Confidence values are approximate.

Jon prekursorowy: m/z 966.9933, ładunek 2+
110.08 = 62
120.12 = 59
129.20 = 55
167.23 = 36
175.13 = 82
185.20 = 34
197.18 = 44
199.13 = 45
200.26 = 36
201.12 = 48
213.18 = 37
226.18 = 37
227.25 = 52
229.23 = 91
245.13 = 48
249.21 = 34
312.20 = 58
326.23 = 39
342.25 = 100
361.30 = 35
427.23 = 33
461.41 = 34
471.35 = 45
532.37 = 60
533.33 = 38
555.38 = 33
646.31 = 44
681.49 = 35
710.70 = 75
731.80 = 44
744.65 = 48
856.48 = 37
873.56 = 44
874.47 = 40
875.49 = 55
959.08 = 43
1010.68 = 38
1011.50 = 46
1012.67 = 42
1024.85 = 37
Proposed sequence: ILDETFGFHEVIAQTGR
Match probability: 99%
Molecular formula: C87H133N23O27 | Calculated mass: 1931.9741 Da | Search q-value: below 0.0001 | Observed mass: 1931.972 Da | Residues the ladder does not order: F6-F8, V11-I12, Q14-G16
Matched peaks:
110.08,imm. H
120.12,imm. F
175.13,y1
227.25,b2
342.25,b3
461.41,y4
471.35,b4
532.37,y5
681.49,y12++
744.65,y7
873.56,y8
1010.68,y9

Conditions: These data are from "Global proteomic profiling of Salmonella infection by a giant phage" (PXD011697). Sample conditions: organism: Salmonella enterica serovar Typhimurium; material: cells; medium: M9CA medium with glucose. Digestion was done with trypsin. Spectra from Orbitrap Fusion Lumos. The fragment scans are low resolution (about ±0.5 m/z).